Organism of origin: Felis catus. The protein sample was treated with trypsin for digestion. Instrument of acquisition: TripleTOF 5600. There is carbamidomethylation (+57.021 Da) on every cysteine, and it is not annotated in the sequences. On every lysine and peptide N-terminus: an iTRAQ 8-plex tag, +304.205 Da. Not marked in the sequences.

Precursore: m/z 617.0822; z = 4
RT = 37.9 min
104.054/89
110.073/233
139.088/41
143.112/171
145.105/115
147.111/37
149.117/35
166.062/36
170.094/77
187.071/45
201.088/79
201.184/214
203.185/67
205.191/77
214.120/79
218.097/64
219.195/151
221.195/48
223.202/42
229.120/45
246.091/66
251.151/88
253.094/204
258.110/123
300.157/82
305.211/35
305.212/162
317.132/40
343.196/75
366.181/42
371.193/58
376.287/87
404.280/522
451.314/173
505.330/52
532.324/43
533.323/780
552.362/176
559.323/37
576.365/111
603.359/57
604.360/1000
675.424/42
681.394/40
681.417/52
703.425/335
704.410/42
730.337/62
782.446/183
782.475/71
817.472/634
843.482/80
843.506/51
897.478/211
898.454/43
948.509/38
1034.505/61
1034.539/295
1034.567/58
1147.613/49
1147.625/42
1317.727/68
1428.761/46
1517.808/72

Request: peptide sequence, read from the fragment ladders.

Neutral precursor mass: 2464.300 Da, from m/z 617.0822 at charge 4+.

We read the y series from the C-terminus, starting from water plus a proton (19.018):
y1 451.314: +432.296 = K(+304.21)
y2 552.362: +101.048 = T
y4 782.446: +230.084 = maybe E + T; order not shown
y5 897.478: +115.032 = D
y6 1034.539: +137.061 = H
y7 1147.625: +113.086 = L/I
y9 1317.727: +170.102 = maybe A + V, or G + L/I; order not shown
y11 1517.808: +200.081 = maybe A + E; order not shown
Final y -> MH+: 947.50 = a gap (residues unknown)

b-ion ladder, read starting at the N-terminus, from a single proton (1.007):
b1 404.280: +403.273 = V with the terminal +304.21
b2 533.323: +129.043 = E
b3 604.360: +71.037 = A
b4 703.425: +99.065 = V
b5 817.472: +114.047 = N
b6 948.509: +131.037 = M

Result: VEAVNM{200.081}{170.102}LHD{230.084}TK, incomplete where a mass is shown. Read L as L or I.

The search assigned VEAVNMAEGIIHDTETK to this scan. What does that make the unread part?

- AE: calculated 200.080, observed 200.081
- GI: calculated 170.106, observed 170.102
- TE: calculated 230.090, observed 230.084
The whole peptide comes to 2464.309 Da, against 2464.300 measured.

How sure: very strong
Assigned peaks: y1 +K 451.314, y2 +T 552.362, y4 +TE 782.446, y5 +D 897.478, y6 +H 1034.539, y7 +I 1147.625, y9 +GI 1317.727, y11 +AE 1517.808, b1 +V 404.280, b2 +E 533.323, b3 +A 604.360, b4 +V 703.425, b5 +N 817.472, b6 +M 948.509, y10-H2O 1428.761, a1 376.287, a2 505.330, a3 576.365, internal EG 187.071, internal EA 201.088, internal VN 214.120, internal NM-CO 218.097, internal NM 246.091, internal IH 251.151, internal HD 253.094, internal AEG 258.110, internal EAV 300.157, internal AEGI 371.193, Imm-M 104.054, Imm-H 110.073, whole tag 305.212